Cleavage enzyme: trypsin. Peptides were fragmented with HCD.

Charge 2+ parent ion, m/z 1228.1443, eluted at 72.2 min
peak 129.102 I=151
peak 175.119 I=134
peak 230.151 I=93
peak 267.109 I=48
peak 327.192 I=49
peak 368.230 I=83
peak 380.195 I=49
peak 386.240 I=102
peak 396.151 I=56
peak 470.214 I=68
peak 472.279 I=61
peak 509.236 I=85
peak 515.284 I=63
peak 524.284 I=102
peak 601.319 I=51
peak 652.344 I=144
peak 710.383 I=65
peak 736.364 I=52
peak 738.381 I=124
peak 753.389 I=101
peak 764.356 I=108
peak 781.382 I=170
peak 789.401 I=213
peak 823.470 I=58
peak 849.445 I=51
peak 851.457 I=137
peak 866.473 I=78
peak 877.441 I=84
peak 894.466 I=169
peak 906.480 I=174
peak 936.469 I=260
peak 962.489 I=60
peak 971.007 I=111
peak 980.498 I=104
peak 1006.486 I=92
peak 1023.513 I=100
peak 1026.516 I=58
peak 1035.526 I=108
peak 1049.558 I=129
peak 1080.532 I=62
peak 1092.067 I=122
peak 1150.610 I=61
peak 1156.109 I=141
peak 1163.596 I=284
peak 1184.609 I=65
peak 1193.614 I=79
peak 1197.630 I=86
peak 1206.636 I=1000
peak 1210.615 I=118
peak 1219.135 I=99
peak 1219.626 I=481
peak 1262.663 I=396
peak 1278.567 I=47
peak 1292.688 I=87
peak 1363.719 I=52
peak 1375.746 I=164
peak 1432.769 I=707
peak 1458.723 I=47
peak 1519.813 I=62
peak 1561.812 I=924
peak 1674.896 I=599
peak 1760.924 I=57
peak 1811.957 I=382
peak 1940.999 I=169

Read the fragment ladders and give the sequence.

Precursor at m/z 1228.1443 and 2+, hence neutral mass 2454.274 Da.

y series from the C-terminal end, starting value H2O + H+ (19.018):
y1 175.119: +156.101 = R
y? 524.284: +349.165 = an unassigned stretch
y? 652.344: +128.060 = Q
y? 789.401: +137.057 = H
y? 936.469: +147.068 = F
y? 1049.558: +113.089 = L/I
y? 1163.596: +114.038 = N
y? 1262.663: +99.067 = V
y? 1375.746: +113.083 = L/I
y? 1432.769: +57.023 = G
y? 1561.812: +129.043 = E
y? 1674.896: +113.084 = L/I
y? 1811.957: +137.061 = H
y? 1940.999: +129.042 = E
MH+ exceeds the last y ion by 514.28, corresponding to an unassigned stretch

Take a proton (1.007) as the start and read the b series from the N-terminus:
b? 386.240: +385.233 = an unassigned stretch
b? 515.284: +129.044 = E
b? 781.382: +266.098 = a gap that fits E + H (order open)
b? 894.466: +113.084 = L/I
b? 1023.513: +129.047 = E
b? 1080.532: +57.019 = G
b? 1193.614: +113.082 = L/I
b? 1292.688: +99.074 = V
b? 1519.813: +227.125 = a gap that fits A + R, or L/I + N, or Q + V (order open)

Sequence with mass gaps: [385.233 Da]EEHLEGLVNLFHQ[349.165 Da]R. Read L as L or I.

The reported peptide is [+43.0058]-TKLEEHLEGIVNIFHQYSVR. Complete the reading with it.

Gap 385.233 -> [+43.0058]-TKL (385.233)
Gap 349.165 -> YSV (349.164)
Total: 2454.266 Da calculated, 2454.274 Da from the precursor.

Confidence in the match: 0.99
Fragment assignments: y1 175.119 | y4 524.284 | y5 652.344 | y6 789.401 | y7 936.469 | y8 1049.558 | y9 1163.596 | y10 1262.663 | y11 1375.746 | y12 1432.769 | y13 1561.812 | y14 1674.896 | y15 1811.957 | y15(2+) 906.480 | y16 1940.999 | y16(2+) 971.007 | y17(2+) 1035.526 | y18(2+) 1092.067 | y19(2+) 1156.109 | b3 386.240 | b4 515.284 | b6 781.382 | b7 894.466 | b8 1023.513 | b9 1080.532 | b10 1193.614 | b11 1292.688 | b13 1519.813 | y16-17(2+) 962.489 | y17-18(2+) 1026.516 | b3-18 368.230 | b6-17 764.356 | b7-17 877.441 | b8-17 1006.486 | a6 753.389 | a7 866.473 | parent-18(2+) 1219.135 | parent-17(2+) 1219.626 | int(EH) 267.109 | int(EHL) 380.195 | int(EEH) 396.151 | int(LEEH) 509.236